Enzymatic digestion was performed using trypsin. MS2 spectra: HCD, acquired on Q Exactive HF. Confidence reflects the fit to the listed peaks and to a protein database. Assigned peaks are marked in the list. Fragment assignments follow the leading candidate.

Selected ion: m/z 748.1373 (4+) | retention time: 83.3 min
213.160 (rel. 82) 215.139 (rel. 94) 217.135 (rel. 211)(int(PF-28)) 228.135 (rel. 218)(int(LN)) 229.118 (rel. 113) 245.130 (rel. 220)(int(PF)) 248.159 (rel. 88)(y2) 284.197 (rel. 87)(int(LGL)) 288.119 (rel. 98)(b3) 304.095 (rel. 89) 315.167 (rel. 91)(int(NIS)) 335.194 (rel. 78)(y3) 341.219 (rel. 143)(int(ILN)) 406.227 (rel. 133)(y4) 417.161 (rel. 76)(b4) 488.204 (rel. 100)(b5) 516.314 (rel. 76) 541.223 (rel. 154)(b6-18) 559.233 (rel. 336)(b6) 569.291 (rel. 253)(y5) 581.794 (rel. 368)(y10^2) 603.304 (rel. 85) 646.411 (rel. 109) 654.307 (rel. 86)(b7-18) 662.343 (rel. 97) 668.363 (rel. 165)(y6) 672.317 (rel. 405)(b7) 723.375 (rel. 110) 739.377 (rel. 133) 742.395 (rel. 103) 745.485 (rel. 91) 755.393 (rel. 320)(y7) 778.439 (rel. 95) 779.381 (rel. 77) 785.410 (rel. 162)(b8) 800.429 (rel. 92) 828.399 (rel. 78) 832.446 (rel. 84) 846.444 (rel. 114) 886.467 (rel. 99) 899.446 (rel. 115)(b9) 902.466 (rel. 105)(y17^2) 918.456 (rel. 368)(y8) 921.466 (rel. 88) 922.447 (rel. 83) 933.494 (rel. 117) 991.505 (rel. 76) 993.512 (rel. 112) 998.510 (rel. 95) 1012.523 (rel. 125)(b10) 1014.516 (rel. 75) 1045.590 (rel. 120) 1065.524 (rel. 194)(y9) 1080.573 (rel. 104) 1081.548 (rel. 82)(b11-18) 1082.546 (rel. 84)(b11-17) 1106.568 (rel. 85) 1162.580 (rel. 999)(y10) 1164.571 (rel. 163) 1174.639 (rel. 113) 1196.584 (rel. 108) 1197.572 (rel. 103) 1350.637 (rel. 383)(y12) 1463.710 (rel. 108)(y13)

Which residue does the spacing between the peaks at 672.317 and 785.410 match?
The observed gap, 113.093, agrees with the residue mass of leucine or isoleucine (L/I), 113.084.

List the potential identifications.
SAEEAAILNISSGLGLIGMPFYSVYASTK, 99%